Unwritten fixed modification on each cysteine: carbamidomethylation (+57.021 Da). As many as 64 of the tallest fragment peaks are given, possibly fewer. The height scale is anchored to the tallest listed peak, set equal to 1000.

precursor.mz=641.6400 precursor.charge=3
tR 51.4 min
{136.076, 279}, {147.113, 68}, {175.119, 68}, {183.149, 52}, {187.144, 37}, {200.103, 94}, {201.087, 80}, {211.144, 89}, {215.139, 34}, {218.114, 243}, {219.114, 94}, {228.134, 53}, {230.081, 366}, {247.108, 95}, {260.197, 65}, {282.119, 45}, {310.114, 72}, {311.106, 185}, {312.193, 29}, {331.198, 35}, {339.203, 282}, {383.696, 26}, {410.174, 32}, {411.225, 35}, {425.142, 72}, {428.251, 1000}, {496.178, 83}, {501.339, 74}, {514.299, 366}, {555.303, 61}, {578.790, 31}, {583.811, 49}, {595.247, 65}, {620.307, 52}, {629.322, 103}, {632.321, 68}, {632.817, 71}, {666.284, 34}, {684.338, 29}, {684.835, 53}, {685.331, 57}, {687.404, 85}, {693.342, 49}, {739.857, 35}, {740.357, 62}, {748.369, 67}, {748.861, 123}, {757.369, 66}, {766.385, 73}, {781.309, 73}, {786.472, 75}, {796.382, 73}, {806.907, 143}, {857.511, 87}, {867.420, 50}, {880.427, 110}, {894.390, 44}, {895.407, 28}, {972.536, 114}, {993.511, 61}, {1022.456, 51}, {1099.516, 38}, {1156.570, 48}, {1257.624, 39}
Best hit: YM[Oxidation]VQQTYLNHDPIER
Posterior probability: 0.99
Next best: none
PTMs: oxidation on M2; Molecular formula: C84H127N23O27S; Theoretical neutral mass: 1921.8992 Da; Precursor error: -0.6 ppm; Bonds covered: 11 of 14; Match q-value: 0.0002; Neutral mass: 1921.898 Da; Order not fixed by the main ion series: Y1-M2, P12-E14
Annotated peaks: 136.076: Imm-Y | 175.119: y1 | 247.108: b2-CH4SO | 311.106: b2 | 383.696: y6²⁺ | 410.174: b3 | 514.299: y4 | 578.790: y9²⁺ | 620.307: y10-H2O²⁺ | 629.322: y5 | 666.284: b5 | 684.338: y11-H2O²⁺ | 684.835: y11-NH3²⁺ | 685.331: y11-NH3²⁺ isotope | 693.342: y11²⁺ | 748.369: y6-H2O | 748.861: y12-NH3²⁺ | 757.369: y12²⁺ | 766.385: y6 | 806.907: y13²⁺ | 880.427: y7 | 993.511: y8 | 1156.570: y9 | 1257.624: y10

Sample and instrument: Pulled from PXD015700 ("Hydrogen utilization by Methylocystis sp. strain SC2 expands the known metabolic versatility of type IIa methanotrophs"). The sample was prepared from Methylocystis hydrogenophila. Recorded for this sample: strain: SC2; material: cells. Peptides were produced with trypsin as the protease. MS instrument: Q Exactive.